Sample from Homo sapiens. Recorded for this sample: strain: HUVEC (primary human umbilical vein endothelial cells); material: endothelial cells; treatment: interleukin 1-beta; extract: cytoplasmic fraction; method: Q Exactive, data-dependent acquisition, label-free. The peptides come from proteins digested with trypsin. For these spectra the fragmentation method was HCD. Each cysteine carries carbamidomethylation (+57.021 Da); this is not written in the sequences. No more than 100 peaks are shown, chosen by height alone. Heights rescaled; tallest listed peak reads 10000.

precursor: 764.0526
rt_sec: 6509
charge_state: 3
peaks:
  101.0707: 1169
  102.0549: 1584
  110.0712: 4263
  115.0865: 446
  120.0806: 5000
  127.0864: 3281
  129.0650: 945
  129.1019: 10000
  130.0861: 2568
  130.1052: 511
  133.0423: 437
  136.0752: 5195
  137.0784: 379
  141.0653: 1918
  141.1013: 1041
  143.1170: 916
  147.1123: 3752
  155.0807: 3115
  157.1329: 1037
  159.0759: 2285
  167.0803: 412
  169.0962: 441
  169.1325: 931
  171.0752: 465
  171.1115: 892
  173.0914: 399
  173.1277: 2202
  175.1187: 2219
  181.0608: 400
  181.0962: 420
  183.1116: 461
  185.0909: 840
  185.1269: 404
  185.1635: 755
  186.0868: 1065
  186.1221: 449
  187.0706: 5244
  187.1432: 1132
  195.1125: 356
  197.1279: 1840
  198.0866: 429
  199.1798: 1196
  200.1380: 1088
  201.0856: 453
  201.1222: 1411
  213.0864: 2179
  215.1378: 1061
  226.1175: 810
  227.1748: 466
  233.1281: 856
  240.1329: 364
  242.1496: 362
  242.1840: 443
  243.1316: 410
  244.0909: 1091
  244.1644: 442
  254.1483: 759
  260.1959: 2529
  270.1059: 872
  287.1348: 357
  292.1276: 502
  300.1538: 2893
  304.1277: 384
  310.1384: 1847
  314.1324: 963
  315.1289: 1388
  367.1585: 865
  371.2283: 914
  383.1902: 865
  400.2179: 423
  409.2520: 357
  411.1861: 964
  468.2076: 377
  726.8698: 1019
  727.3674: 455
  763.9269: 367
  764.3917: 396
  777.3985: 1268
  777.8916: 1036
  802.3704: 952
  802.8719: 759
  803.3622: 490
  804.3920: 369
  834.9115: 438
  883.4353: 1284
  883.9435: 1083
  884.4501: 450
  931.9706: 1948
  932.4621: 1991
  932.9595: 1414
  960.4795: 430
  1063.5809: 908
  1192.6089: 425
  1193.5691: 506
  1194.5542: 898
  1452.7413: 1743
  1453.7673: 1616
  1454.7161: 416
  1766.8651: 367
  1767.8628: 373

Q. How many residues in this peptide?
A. The peptide has 21 residues.

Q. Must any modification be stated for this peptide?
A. None.

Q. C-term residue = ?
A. Residue: lysine (K).

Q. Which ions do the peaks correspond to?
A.
147.1123 y(1)
260.1959 y(2)
1063.5809 y(9)
1452.7413 y(12)
726.8698 y(12)++
777.3985 y(13)++
834.9115 y(14)++
883.4353 y(15)++
931.9706 y(16)++
960.4795 y(17)++
187.0706 b(2)
300.1538 b(3)
129.1019 y(1)-H2O
130.0861 y(1)-NH3
242.1840 y(2)-H2O
371.2283 y(3)-H2O
159.0759 a(2)
226.1175 internal AGP
242.1496 internal IAG
244.0909 internal EGG
310.1384 internal PPD
314.1324 internal PDT
367.1585 internal GPPD
411.1861 internal PPDT
101.0707 imm(Q)
102.0549 imm(E)
136.0752 imm(Y)
130.1052 y(1)-H2O M+1
137.0784 imm(Y) M+1
727.3674 y(12)++ M+1
883.9435 y(15)++ M+1
884.4501 y(15)++ M+2

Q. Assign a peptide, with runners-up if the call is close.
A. {"GEIAGPPDTPYEGGRYQLEIK": "99%"}

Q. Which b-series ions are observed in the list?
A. b2 and b3.

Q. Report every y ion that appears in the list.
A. y1, y2, y9, y12, y13, y14, y15, y16 and y17.

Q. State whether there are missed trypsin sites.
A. Missed after R15; count 1.

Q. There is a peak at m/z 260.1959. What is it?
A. mz=260.1959; ion=y(2); description=the last 2 residues (IK), charge 1+